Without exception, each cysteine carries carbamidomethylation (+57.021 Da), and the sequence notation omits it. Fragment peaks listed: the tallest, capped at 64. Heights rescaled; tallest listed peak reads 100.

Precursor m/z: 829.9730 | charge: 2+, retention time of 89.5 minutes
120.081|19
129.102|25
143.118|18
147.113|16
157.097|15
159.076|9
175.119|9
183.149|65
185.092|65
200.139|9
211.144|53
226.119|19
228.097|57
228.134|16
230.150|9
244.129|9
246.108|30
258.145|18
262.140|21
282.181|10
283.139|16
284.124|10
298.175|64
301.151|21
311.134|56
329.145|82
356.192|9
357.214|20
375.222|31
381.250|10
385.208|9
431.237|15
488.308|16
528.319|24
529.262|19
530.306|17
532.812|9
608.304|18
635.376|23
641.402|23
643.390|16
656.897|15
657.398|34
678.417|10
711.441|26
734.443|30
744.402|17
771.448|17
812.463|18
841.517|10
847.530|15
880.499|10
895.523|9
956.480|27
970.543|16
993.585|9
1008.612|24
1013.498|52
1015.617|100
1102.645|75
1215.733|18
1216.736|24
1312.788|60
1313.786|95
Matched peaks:
y1 +K: 147.113
y2 +D: 262.140
y3 +L: 375.222
y4 +I: 488.308
y5 +F: 635.376
y6 +V: 734.443
y7 +I: 847.530
y9 +PA: 1015.617
y10 +S: 1102.645
y11 +L: 1215.733
y12 +P: 1312.788
y12++: 656.897
b3 +SGT: 246.108
y1-H2O: 129.102
y2-H2O: 244.129
y3-H2O: 357.214
b3-H2O: 228.097
b4-H2O: 329.145
int. PAI: 282.181
int. PLS: 298.175
int. PAIV: 381.250
int. PAIVF: 528.319
int. PAIVFI: 641.402
immonium F: 120.081
y11 iso1: 1216.736
y12 iso1: 1313.786
Best hit: SGTTPLSPAIVFILDK (firm, 99%)
Molecular formula: C77H127N17O23
Precursor mass error: +1.4 ppm
Intensity explained: 53%
Backbone bonds with an ion: 12 of 15
Neutral mass: 1657.931 Da

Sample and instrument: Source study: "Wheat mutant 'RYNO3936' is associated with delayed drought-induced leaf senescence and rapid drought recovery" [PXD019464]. Taxonomy: Triticum aestivum. Experimental condition: material: leaf. Digestion enzyme: trypsin. Source instrument: Orbitrap Fusion.